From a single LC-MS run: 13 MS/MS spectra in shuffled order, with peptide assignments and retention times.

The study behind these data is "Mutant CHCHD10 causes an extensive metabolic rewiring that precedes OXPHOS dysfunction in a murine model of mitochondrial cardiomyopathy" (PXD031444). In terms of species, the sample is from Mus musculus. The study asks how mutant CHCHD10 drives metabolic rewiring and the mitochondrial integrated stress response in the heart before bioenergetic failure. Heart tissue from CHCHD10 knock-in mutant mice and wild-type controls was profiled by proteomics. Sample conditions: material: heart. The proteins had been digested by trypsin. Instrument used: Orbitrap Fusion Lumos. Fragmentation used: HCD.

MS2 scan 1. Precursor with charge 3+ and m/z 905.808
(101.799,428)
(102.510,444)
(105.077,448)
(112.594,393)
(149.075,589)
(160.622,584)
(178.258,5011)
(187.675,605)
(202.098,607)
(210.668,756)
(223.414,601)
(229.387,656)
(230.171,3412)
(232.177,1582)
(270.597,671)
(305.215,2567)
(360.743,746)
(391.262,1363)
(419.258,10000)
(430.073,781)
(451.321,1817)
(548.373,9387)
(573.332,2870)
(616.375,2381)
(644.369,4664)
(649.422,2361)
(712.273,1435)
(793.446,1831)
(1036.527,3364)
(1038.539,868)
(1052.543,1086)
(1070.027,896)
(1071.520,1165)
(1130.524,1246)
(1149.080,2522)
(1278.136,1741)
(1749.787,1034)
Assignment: [+304.2071]-NPGAPNC[+57.0215]DK[+304.2071]TGC[+57.0215]GETPK[+304.2071]
Confidence: 99%
Next best: none
Peaks accounted for:
419.258 → b(1)
548.373 → y(2)
644.369 → b(4)
1036.527 → y(13)++
573.332 → b(3)
305.215 → intact tag
1149.080 → y(16)++
616.375 → a(4)
649.422 → y(3)
793.446 → y(9)++
451.321 → y(1)
391.262 → a(1)
1130.524 → b(8)
1052.543 → y(7)
Recorded at 25.5 min

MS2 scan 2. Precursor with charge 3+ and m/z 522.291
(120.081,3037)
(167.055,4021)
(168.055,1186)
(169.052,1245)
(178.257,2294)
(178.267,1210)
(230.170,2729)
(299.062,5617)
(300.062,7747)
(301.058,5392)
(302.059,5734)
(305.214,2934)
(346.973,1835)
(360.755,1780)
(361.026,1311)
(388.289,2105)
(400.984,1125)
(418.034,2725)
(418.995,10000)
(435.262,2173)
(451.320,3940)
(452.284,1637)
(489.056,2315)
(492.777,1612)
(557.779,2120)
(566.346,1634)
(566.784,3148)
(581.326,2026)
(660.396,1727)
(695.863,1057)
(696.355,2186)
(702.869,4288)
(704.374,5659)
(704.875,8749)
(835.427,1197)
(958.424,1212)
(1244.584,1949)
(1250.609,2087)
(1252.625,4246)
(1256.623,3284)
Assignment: [+304.2071]-FEDRFDK[+304.2071]
Confidence: 99%
Next best: none
Peaks accounted for:
451.320 → y(1)
120.081 → Imm-F
305.214 → intact tag
696.355 → b(3)
435.262 → y(4)++
557.779 → b(6)++
581.326 → b(2)
452.284 → b(1)
566.346 → y(2)
492.777 → y(5)++
835.427 → b(4)-NH3
Recorded at 43.6 min

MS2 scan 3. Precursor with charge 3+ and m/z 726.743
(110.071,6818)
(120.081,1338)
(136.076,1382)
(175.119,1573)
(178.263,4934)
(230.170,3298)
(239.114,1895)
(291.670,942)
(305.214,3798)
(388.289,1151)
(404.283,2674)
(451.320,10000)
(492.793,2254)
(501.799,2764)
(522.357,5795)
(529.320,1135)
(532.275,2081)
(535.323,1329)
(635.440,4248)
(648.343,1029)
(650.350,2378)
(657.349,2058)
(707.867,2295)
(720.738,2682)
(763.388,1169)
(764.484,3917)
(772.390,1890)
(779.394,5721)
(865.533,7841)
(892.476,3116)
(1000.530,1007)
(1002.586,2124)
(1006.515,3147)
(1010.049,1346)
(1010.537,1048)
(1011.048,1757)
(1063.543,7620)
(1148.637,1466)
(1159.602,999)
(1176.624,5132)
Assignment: [+304.2071]-VMDELNGLHTELAK[+304.2071]
Confidence: 99%
Next best: none
Peaks accounted for:
451.320 → y(1)
865.533 → y(5)
1063.543 → b(7)
110.071 → Imm-H
522.357 → y(2)
779.394 → b(4)
1176.624 → b(8)
635.440 → y(3)
764.484 → y(4)
305.214 → intact tag
1006.515 → b(6)
892.476 → b(5)
501.799 → y(6)++
720.738 → precursor-H2O+++
404.283 → b(1)
650.350 → b(3)
707.867 → b(10)++
492.793 → y(6)-H2O++
1002.586 → y(6)
657.349 → b(9)++
239.114 → internal-HT
772.390 → b(11)++
1148.637 → a(8)
535.323 → b(2)
763.388 → b(11)-H2O++
648.343 → b(9)-H2O++
1159.602 → b(8)-NH3
Recorded at 75.0 min

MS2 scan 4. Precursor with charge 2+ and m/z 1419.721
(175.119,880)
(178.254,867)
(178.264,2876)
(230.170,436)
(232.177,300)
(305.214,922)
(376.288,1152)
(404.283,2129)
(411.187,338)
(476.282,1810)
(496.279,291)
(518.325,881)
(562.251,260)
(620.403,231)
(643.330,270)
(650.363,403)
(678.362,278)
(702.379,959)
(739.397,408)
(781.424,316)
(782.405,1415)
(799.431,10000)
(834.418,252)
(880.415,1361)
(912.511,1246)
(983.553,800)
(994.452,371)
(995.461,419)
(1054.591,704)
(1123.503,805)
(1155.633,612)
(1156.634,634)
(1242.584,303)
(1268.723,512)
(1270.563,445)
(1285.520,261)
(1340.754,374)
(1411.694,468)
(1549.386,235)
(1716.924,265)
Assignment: [+304.2071]-VNC[+57.0215]SDNEFTQALTAAIPPESLTR
Confidence: 99%
Next best: none
Peaks accounted for:
799.431 → y(7)
404.283 → b(1)
476.282 → y(4)
782.405 → y(7)-NH3
880.415 → b(5)
912.511 → y(8)
376.288 → a(1)
702.379 → y(6)
305.214 → intact tag
518.325 → b(2)
175.119 → y(1)
1123.503 → b(7)
983.553 → y(9)
1054.591 → y(10)
1156.634 → y(11) iso1
1155.633 → y(11)
1268.723 → y(12)
1270.563 → b(8)
995.461 → b(6) iso1
650.363 → a(3)
994.452 → b(6)
411.187 → internal-PPES
781.424 → y(7)-H2O
678.362 → b(3)
Recorded at 92.4 min

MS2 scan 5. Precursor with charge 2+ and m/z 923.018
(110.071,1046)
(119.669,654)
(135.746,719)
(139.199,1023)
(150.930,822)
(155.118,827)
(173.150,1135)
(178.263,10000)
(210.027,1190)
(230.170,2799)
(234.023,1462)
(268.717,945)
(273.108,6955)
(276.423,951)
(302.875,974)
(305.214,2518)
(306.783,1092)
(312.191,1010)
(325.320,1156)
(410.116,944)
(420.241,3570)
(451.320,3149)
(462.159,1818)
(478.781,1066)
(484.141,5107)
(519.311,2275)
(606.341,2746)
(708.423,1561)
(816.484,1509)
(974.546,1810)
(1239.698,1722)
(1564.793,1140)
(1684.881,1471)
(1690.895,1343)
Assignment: [+304.2071]-DVSPLSAYEQK[+304.2071]
Confidence: 99%
Next best: none
Peaks accounted for:
420.241 → b(1)
451.320 → y(1)
606.341 → b(3)
305.214 → intact tag
519.311 → b(2)
974.546 → b(7)
1239.698 → y(8)
708.423 → y(3)
816.484 → b(5)
Recorded at 57.8 min

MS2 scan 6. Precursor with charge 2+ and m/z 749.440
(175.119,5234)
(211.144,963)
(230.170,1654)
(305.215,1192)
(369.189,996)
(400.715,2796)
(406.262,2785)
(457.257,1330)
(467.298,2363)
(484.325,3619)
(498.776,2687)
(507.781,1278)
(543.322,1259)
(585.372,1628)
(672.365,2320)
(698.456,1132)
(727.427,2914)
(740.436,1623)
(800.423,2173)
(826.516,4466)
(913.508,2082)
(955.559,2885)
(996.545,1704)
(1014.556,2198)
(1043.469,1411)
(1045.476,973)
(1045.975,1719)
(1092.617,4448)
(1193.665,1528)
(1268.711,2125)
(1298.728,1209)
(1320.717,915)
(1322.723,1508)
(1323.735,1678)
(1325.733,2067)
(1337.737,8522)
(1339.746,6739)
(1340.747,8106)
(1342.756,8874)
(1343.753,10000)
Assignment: [+304.2071]-THEQLTPLVR
Confidence: 99%
Next best: none
Peaks accounted for:
175.119 → y(1)
826.516 → y(7)
1092.617 → y(9)
484.325 → y(4)
955.559 → y(8)
406.262 → b(1)
498.776 → b(6)-H2O++
467.298 → y(4)-NH3
672.365 → b(3)
1014.556 → b(6)
800.423 → b(4)
913.508 → b(5)
996.545 → b(6)-H2O
585.372 → y(5)
740.436 → precursor-H2O++
457.257 → b(5)++
507.781 → b(6)++
543.322 → b(2)
305.215 → intact tag
698.456 → y(6)
211.144 → internal-PL
Recorded at 32.4 min

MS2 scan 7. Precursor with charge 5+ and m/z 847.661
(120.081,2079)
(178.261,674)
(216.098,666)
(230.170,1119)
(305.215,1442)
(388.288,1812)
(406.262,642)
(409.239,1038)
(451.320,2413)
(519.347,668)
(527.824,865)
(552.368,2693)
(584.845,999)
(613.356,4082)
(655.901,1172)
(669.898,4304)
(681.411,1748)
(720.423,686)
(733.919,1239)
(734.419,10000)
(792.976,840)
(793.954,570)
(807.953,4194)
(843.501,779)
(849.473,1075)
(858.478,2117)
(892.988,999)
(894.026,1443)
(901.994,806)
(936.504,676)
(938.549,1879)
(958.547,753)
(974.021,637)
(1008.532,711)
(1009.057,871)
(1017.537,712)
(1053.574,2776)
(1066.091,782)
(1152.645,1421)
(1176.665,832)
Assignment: [+304.2071]-TK[+304.2071]SENGLEFTSSGSANTETTK[+304.2071]VNGSLETK[+304.2071]
Confidence: 99%
Next best: none
Peaks accounted for:
734.419 → b(8)++
669.898 → b(7)++
807.953 → b(9)++
613.356 → b(6)++
552.368 → y(2)
451.320 → y(1)
858.478 → b(10)++
120.081 → Imm-F
938.549 → y(6)
681.411 → y(3)
305.215 → intact tag
849.473 → b(10)-H2O++
584.845 → b(5)++
892.988 → b(11)-H2O++
527.824 → b(4)++
901.994 → b(11)++
1017.537 → b(14)++
1008.532 → b(14)-H2O++
936.504 → b(12)-H2O++
216.098 → internal-NT
406.262 → b(1)
974.021 → b(13)++
Recorded at 52.6 min

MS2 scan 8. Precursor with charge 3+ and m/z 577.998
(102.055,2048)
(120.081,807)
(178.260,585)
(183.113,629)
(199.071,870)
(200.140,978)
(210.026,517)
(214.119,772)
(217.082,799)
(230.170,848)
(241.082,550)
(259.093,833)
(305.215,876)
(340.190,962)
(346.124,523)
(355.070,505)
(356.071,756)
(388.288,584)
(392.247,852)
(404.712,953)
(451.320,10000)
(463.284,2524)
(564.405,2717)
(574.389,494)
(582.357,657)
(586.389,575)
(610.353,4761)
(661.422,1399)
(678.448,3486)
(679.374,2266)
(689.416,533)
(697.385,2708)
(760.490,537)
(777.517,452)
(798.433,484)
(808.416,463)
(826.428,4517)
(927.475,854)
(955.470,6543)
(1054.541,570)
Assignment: [+304.2071]-SAFSEEVNIK[+304.2071]
Confidence: 99%
Next best: none
Peaks accounted for:
451.320 → y(1)
955.470 → b(6)
610.353 → b(3)
826.428 → b(5)
678.448 → y(3)
564.405 → y(2)
697.385 → b(4)
463.284 → b(2)
679.374 → b(4)-H2O
102.055 → Imm-E
661.422 → y(3)-NH3
305.215 → intact tag
199.071 → internal-SE-H2O
927.475 → a(6)
392.247 → b(1)
259.093 → internal-EE
120.081 → Imm-F
217.082 → internal-SE
214.119 → internal-VN
582.357 → a(3)
1054.541 → b(7)
241.082 → internal-EE-H2O
760.490 → y(4)-NH3
346.124 → internal-SEE
798.433 → a(5)
808.416 → b(5)-H2O
777.517 → y(4)
Recorded at 57.2 min

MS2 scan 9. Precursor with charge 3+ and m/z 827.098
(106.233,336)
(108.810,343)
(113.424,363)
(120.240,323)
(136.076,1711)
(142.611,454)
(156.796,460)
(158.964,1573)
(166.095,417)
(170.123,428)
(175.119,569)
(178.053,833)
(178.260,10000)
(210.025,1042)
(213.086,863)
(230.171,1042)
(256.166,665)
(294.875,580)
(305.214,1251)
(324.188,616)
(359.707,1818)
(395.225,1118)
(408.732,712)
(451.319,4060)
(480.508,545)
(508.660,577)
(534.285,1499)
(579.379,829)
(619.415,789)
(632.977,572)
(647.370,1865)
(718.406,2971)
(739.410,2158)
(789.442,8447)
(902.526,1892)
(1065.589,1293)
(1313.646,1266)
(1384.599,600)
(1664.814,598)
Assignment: [+304.2071]-GGDLAAIYTPDAQYC[+57.0215]QK[+304.2071]
Confidence: 99%
Next best: none
Peaks accounted for:
789.442 → b(6)
451.319 → y(1)
718.406 → b(5)
739.410 → y(3)
902.526 → b(7)
647.370 → b(4)
136.076 → Imm-Y
534.285 → b(3)
1065.589 → b(8)
1313.646 → y(8)
305.214 → intact tag
213.086 → internal-PD
579.379 → y(2)
256.166 → internal-LAA
Recorded at 64.1 min

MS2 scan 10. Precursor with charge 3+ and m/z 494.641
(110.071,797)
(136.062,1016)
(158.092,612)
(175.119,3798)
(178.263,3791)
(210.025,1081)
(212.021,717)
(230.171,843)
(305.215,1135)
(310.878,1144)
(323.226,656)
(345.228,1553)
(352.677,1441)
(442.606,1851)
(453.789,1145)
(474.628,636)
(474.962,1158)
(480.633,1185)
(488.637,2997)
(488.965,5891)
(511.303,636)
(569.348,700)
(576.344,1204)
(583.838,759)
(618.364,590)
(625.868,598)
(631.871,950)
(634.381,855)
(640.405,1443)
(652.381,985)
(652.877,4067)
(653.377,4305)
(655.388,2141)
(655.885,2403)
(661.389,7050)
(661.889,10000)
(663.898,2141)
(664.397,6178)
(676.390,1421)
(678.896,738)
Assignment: [+304.2071]-RDK[+304.2071]EGIR
Confidence: 90%
Next best: none
Peaks accounted for:
488.965 → precursor-NH3+++
175.119 → y(1)
488.637 → precursor-H2O+++
345.228 → y(3)
576.344 → b(2)
453.789 → y(5)++
305.215 → intact tag
569.348 → b(4)++
511.303 → y(6)++
158.092 → y(1)-NH3
Recorded at 12.1 min

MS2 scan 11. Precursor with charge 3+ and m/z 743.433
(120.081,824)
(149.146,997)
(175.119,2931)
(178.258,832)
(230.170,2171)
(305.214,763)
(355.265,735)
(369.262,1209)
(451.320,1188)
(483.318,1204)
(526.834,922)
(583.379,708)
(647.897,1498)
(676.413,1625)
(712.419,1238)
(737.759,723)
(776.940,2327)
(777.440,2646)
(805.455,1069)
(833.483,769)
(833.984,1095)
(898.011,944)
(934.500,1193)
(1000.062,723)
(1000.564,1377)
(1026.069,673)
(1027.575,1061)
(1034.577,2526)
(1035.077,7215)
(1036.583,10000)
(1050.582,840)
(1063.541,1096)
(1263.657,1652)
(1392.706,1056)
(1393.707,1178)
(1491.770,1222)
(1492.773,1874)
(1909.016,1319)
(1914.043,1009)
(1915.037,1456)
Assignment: [+304.2071]-K[+304.2071]VESLEEEIQFLR
Confidence: 99%
Next best: none
Peaks accounted for:
175.119 → y(1)
777.440 → b(8)++ iso1
776.940 → b(8)++
1492.773 → y(12) iso1
1263.657 → y(10)
676.413 → y(5)
647.897 → b(6)++
712.419 → b(7)++
1491.770 → y(12)
369.262 → b(1)++
483.318 → b(3)++
934.500 → y(7)
1393.707 → y(11) iso1
1063.541 → y(8)
833.984 → b(9)++ iso1
805.455 → y(6)
1392.706 → y(11)
526.834 → b(4)++
120.081 → Imm-F
833.483 → b(9)++
305.214 → intact tag
737.759 → precursor-NH3+++
583.379 → b(5)++
Recorded at 85.0 min

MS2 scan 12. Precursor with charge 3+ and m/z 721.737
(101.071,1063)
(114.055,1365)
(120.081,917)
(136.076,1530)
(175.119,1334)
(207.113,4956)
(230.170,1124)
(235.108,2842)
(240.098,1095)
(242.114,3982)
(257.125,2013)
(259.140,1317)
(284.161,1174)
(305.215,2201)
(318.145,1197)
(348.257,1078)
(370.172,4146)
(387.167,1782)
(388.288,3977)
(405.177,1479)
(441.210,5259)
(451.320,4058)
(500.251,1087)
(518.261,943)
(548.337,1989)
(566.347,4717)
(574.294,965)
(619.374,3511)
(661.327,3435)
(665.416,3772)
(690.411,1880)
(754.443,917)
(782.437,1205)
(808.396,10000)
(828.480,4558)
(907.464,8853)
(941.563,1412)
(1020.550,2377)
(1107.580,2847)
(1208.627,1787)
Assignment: [+42.0106]-AQQAADK[+304.2071]YLYVDK[+304.2071]
Confidence: 99%
Next best: none
Peaks accounted for:
441.210 → b(4)
566.347 → y(2)
828.480 → y(4)
370.172 → b(3)
451.320 → y(1)
242.114 → b(2)
665.416 → y(3)
619.374 → internal-ADK[+304.2071]
305.215 → intact tag
548.337 → y(2)-H2O
690.411 → internal-AADK[+304.2071]
136.076 → Imm-Y
941.563 → y(5)
114.055 → b(1)
782.437 → internal-ADK[+304.2071]Y
101.071 → Imm-Q
Recorded at 63.6 min

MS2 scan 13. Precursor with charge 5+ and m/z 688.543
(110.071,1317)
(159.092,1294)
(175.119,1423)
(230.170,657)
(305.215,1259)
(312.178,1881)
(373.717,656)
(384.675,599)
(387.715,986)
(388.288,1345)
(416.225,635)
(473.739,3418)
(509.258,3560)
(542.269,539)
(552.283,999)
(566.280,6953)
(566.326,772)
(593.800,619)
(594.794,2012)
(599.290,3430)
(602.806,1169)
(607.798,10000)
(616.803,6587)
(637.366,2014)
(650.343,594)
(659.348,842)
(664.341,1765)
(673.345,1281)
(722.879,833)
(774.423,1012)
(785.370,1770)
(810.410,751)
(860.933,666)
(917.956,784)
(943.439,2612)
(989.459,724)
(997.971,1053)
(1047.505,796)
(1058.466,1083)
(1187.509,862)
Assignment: [+304.2071]-FNAHGDANTIVC[+57.0215]NTK[+304.2071]EDGTWGTEHR
Confidence: 99%
Next best: none
Peaks accounted for:
607.798 → b(9)-H2O++
566.280 → b(8)++
616.803 → b(9)++
509.258 → b(7)++
599.290 → y(5)
473.739 → b(6)++
943.439 → y(8)
637.366 → b(3)
312.178 → y(2)
785.370 → y(6)
664.341 → b(10)-H2O++
175.119 → y(1)
110.071 → Imm-H
159.092 → Imm-W
673.345 → b(10)++
305.215 → intact tag
1058.466 → y(9)
997.971 → y(14)++
774.423 → b(4)
387.715 → b(4)++
1187.509 → y(10)
722.879 → b(11)++
1047.505 → y(15)++
917.956 → y(13)++
566.326 → b(2)
810.410 → y(11)++
989.459 → y(14)-NH3++
860.933 → y(12)++
416.225 → b(5)++
384.675 → y(6)-NH3++
542.269 → y(4)
Recorded at 46.6 min